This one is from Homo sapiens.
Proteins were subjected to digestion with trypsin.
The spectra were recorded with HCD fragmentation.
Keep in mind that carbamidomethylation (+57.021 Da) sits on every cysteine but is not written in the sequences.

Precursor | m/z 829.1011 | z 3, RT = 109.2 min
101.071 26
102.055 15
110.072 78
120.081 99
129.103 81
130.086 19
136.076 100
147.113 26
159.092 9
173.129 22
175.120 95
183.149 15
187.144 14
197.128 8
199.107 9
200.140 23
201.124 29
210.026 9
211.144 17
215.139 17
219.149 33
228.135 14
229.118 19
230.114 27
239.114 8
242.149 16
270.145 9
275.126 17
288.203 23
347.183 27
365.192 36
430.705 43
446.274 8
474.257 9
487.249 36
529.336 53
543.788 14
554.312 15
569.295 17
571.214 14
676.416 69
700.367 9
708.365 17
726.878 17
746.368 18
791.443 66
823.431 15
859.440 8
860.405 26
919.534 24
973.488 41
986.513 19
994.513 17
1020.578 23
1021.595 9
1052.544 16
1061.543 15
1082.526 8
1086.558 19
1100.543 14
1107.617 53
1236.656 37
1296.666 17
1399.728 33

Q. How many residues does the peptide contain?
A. Its length is 20 residues.

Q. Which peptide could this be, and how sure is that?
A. NLHHTQELLYESTKDFLQLR [99%]

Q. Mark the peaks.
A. 101.071 (immonium Q), 102.055 (immonium E), 110.072 (immonium H), 120.081 (immonium F), 136.076 (immonium Y), 175.120 (y1+), 200.140 (a2+), 228.135 (b2+), 230.114 (int. TQ), 239.114 (int. HT), 242.149 (int. LQ), 275.126 (int. HH), 288.203 (y2+), 347.183 (b3-H2O+), 365.192 (b3+), 430.705 (b7++), 487.249 (b8++), 543.788 (b9++), 554.312 (y9++), 676.416 (y5+), 700.367 (y11++), 791.443 (y6+), 823.431 (precursor-NH3+++), 860.405 (b7+), 919.534 (y7+), 973.488 (b8+), 1020.578 (y8+), 1052.544 (y17-NH3++), 1086.558 (b9+), 1107.617 (y9+), 1236.656 (y10+), 1399.728 (y11+)

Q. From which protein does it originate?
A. Coiled-coil domain-containing protein 77 (CCDC77, Q9BR77), residues 274 to 293.